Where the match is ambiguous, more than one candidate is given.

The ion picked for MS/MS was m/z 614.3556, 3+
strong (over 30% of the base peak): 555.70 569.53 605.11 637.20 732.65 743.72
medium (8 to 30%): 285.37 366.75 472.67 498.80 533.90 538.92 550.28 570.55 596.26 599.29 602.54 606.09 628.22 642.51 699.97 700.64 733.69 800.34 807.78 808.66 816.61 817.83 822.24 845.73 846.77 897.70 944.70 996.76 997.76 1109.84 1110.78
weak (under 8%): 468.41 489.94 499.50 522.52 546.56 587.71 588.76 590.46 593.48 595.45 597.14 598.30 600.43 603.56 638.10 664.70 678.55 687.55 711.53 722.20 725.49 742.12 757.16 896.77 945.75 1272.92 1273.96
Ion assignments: {"569.53": "y5", "732.65": "y6", "743.72": "b7", "555.70": "b11++", "637.20": "b12++", "1109.84": "b11", "570.55": "y5 isotope", "996.76": "b10", "845.73": "y7", "550.28": "y10++", "733.69": "y6 isotope", "1110.78": "b11 isotope", "822.24": "y15++", "997.76": "b10 isotope", "642.51": "b6", "944.70": "y8", "846.77": "y7 isotope", "897.70": "b9", "285.37": "y5++", "628.22": "b12-H2O++", "945.75": "y8 isotope", "546.56": "b11-H2O++", "1272.92": "b12", "725.49": "b7-H2O", "722.20": "y13++", "489.94": "b10-H2O++", "664.70": "y12++", "1273.96": "b12 isotope"}
Leading candidate: VVTVDQTPGVLYPVVVR
How sure: high, 99%
Other possibilities: none
PTMs: none
Explained intensity: 60%
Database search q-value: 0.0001
Source protein: Photosystem I reaction center subunit IV (SELMODRAFT_49753, D8S8J0)
Location: 38-54
Protein's organism: Selaginella moellendorffii

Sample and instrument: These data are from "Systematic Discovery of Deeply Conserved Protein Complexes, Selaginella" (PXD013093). Sample source (organism): Selaginella moellendorffii. Conditions of this sample: run type: fraction series; material: green tissue; extract: native protein extract, size exclusion chromatography; fraction: SEC fraction 20. Digestion: trypsin. The data come from Orbitrap Fusion Lumos. Expect fragment mass errors of up to 0.5 m/z.